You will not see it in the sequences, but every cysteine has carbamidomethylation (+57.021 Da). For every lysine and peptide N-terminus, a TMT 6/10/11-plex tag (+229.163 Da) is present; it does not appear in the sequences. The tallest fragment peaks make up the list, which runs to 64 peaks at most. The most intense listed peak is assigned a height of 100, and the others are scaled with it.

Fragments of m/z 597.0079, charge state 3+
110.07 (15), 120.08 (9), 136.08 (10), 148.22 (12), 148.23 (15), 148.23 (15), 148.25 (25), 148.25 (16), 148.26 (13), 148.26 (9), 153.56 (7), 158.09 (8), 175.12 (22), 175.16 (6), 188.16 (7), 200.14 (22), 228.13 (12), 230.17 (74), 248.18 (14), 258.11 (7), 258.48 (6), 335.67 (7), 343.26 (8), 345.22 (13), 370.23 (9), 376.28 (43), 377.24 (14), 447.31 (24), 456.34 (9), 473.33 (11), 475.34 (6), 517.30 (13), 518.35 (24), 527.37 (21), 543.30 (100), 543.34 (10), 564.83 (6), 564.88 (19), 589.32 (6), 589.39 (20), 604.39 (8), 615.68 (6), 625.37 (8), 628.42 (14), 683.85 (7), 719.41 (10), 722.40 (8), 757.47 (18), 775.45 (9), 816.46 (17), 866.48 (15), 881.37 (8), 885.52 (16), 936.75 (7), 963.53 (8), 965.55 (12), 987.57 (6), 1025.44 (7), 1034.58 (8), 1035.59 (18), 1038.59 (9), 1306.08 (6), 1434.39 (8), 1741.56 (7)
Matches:
#1 LLATEQEDAAAAK, secure, 99%
Elemental formula: C72[13C]8H135N17[15N]2O26
Cleavages seen: 11 of 12
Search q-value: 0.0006
From protein: Ribosome receptor lysine/proline rich domain-containing protein (RRBP1, A0ABI7VW53)
Species: Felis catus
Order not fixed by the main ion series: D8-A9
Annotated peaks: 230.17 whole tag, 258.11 int. DAA, 343.26 b1, 376.28 y1, 447.31 y2, 456.34 b2, 518.35 y3, 527.37 b3, 589.39 y4, 628.42 b4, 757.47 b5, 775.45 y6, 885.52 b6

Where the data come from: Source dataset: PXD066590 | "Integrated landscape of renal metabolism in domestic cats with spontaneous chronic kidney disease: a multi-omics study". The sample was obtained from Felis catus. Recorded for this sample: material: kidney medulla. The digest was prepared with trypsin. Instrument = Orbitrap Fusion Lumos.